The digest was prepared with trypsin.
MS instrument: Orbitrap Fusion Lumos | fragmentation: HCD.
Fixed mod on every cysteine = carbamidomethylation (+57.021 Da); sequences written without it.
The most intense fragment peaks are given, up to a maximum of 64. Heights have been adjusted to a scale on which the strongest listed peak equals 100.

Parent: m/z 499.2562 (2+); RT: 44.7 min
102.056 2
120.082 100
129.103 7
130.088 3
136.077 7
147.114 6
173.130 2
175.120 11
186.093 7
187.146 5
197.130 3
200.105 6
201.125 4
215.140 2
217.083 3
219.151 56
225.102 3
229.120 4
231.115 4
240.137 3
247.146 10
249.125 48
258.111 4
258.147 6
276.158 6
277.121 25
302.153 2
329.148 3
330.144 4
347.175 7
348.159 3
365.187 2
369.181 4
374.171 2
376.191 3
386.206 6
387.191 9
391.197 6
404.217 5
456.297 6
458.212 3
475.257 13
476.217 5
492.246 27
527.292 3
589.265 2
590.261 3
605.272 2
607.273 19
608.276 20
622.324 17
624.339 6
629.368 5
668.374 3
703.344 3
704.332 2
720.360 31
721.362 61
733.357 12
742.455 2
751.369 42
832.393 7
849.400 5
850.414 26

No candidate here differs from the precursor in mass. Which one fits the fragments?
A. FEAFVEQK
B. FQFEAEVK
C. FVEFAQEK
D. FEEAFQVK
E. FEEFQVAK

Which one? C, FVEFAQEK. Ion matches (b and y): 5 for A, 2 for B, 8 for C, 3 for D and 3 for E.

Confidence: very strong, 99%
What each peak is: y1 at 147.114 | y2 at 276.158 | y3 at 404.217 | y4 at 475.257 | y5 at 622.324 | y6 at 751.369 | b2 at 247.146 | b3 at 376.191 | y1-H2O at 129.103 | y1-NH3 at 130.088 | y2-H2O at 258.147 | y3-H2O at 386.206 | y3-NH3 at 387.191 | y6-H2O at 733.357 | a2 at 219.151 | internal AQ at 200.105 | internal VE-CO at 201.125 | internal VE at 229.120 | internal EF-CO at 249.125 | internal QE at 258.111 | internal EF at 277.121 | internal AQE at 329.148 | internal FAQ at 347.175 | internal EFA at 348.159 | internal EFAQ at 476.217 | E immonium at 102.056 | F immonium at 120.082